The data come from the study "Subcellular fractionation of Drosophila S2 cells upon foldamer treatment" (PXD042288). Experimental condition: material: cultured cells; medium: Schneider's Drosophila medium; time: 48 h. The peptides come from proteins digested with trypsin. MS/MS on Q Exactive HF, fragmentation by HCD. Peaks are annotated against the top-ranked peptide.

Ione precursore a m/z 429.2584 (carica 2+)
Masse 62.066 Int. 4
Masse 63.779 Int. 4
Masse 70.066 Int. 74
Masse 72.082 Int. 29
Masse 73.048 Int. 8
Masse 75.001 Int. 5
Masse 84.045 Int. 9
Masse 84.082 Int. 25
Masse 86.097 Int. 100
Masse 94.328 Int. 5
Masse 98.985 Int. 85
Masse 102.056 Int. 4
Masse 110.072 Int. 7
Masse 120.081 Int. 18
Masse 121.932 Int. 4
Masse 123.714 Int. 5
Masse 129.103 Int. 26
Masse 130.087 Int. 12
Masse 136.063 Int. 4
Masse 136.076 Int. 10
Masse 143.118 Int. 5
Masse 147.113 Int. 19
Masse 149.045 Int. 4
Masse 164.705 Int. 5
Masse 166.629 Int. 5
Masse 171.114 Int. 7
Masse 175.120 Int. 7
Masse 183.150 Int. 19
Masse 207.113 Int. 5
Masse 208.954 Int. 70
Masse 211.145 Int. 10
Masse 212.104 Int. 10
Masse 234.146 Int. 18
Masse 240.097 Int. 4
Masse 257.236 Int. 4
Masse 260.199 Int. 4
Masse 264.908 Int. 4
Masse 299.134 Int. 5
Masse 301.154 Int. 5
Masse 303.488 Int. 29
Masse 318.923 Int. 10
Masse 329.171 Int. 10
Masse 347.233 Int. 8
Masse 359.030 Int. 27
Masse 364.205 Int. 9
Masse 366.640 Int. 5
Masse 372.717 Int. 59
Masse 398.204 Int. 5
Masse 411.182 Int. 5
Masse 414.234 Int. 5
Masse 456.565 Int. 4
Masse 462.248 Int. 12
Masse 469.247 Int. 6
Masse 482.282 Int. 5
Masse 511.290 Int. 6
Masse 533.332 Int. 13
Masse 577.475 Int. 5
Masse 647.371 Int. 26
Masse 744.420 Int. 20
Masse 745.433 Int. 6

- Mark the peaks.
  y1 +K	147.113
y2 +S	234.146
y3 +L	347.233
y5 +SV	533.332
y6 +N	647.371
y7 2+ +P	372.717
b2 +LP	211.145
b5 +NSV	511.290
y1-H2O	129.103
y1-NH3	130.087
y7-NH3 2+	364.205
a2	183.150
internal PN	212.104
internal PNS	299.134
internal NSV	301.154
internal PNSV	398.204
internal NSVL	414.234
Imm-P	70.066
Imm-V	72.082
Imm-K-NH3	84.082
Imm-L/I	86.097

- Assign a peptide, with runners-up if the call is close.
  LPNSVLSK [99%]

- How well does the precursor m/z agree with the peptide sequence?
  The expected m/z is 429.2582, making the error +0.5 ppm.

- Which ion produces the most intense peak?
  The signal at m/z 86.097 corresponds to Imm-L/I, namely the immonium ion of leucine or isoleucine.

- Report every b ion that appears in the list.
  b2 and b5.